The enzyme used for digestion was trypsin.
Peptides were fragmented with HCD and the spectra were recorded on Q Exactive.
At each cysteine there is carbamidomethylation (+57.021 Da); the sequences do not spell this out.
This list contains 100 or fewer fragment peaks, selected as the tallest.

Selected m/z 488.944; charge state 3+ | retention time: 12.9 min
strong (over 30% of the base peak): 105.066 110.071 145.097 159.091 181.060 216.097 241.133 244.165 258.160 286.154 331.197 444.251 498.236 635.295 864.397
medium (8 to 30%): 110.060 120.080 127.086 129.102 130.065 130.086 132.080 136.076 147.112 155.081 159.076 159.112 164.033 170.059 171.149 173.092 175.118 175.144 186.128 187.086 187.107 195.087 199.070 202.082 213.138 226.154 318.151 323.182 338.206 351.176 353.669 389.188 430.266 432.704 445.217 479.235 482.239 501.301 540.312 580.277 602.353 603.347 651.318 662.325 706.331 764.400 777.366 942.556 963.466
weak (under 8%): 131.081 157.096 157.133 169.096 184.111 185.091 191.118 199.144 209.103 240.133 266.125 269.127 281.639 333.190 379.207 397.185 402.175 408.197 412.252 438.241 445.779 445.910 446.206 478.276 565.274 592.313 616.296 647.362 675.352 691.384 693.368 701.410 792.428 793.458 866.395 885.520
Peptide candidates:
1. ATGGVHGALVTAVSPK (prob. 99%)
Calculated monoisotopic mass: 1463.8096 Da | Bond coverage: 12 of 15 | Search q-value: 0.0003 | Neutral mass: 1463.810 Da | Residues the ladder does not order: A1-T2, G3-V5
Fragment assignments: y1 = 147.112; y2 = 244.165; y3 = 331.197; y4 = 430.266; y5 = 501.301; y6 = 602.353; y7 = 701.410; y10 = 942.556; y11(2+) = 540.312; b2 = 173.092; b7 = 580.277; b8 = 651.318; b9 = 764.400; y1-18 = 129.102; y1-17 = 130.086; y2-18 = 226.154; y3-18(2+) = 157.096; y4-18 = 412.252; b2-18 = 155.081; b4-18 = 269.127; b7-18(2+) = 281.639; a2 = 145.097; int. TGG = 216.097; int. HGA = 266.125; int. GGVH = 351.176; int. HGAL = 379.207; imm. H = 110.071